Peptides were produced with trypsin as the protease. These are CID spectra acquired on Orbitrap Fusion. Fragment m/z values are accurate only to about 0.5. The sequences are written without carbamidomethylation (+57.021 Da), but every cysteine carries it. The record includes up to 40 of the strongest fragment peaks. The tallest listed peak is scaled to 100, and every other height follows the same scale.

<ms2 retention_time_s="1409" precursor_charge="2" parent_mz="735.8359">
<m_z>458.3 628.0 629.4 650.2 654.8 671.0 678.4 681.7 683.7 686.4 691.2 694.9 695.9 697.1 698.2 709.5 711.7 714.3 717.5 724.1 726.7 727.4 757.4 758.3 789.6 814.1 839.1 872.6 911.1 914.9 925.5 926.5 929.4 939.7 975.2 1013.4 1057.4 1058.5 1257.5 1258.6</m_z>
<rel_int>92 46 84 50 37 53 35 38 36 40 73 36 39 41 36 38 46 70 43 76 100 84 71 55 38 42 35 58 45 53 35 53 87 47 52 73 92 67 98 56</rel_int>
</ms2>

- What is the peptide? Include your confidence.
  NVSLQDSGTYACR
Confidence: near certain

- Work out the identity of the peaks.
  629.4: y11^2+
726.7: precursor-H2O^2+
814.1: y7
929.4: y8
1057.4: y9
1058.5: y9 isotope
1257.5: y11
1258.6: y11 isotope

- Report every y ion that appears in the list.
  y7, y8, y9 and y11.

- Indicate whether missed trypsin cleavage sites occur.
  None present.

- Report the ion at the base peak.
  At m/z 726.7 the ion is precursor-H2O^2+, which denotes the whole peptide after loss of water.

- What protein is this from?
  Vascular endothelial growth factor receptor 1 (FLT1, P17948), residues 625 to 637.